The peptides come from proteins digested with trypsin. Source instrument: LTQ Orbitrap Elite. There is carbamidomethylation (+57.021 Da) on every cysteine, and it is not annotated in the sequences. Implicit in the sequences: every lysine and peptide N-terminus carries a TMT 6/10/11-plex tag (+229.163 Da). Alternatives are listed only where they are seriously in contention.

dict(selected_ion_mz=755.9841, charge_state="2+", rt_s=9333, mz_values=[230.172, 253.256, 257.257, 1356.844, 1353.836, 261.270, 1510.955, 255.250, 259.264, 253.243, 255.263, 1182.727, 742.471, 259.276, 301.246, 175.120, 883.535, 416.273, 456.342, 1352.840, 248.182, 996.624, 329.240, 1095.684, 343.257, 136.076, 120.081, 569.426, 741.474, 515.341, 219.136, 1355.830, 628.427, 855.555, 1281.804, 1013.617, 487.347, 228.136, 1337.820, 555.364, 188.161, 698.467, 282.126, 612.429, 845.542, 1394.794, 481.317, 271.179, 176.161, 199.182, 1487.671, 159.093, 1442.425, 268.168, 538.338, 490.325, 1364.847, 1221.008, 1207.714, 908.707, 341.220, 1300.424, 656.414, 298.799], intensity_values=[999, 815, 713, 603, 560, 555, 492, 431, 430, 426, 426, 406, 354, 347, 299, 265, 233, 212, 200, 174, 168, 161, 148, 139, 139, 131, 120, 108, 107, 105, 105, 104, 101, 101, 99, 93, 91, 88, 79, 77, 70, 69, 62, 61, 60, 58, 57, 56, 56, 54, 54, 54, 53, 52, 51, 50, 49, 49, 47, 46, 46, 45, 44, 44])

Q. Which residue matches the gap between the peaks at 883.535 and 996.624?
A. The observed gap, 113.089, agrees with the residue mass of leucine or isoleucine (L/I), 113.084.

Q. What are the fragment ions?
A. 230.172 = whole tag, 1510.955 = parent, 1182.727 = y11, 742.471 = b5, 301.246 = a1, 175.120 = y1, 883.535 = y8, 416.273 = b2, 996.624 = y9, 329.240 = b1, 1095.684 = y10, 515.341 = b3, 628.427 = b4, 855.555 = b6, 1013.617 = b8, 487.347 = a3, 555.364 = y5, 481.317 = y4-NH3, 271.179 = y2-NH3, 268.168 = internal-GPL, 538.338 = y5-NH3, 341.220 = internal-LNI, 656.414 = y6

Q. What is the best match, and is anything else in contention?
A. VSVLNITGPLIR
Conf.: 0.99

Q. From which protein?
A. Stalled ribosome sensor GCN1-like HEAT repeats region domain-containing protein (MGAL_10B057936, A0A8B6CHQ8), residues 680 to 691 (other genes whose proteins hold it: 1).

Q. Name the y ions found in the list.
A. y1, y5, y6, y8, y9, y10 and y11.

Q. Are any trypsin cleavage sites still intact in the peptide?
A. It has none.

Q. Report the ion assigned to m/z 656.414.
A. You are looking at y6 at m/z 656.414, which corresponds to the last 6 residues (TGPLIR), charge 1+.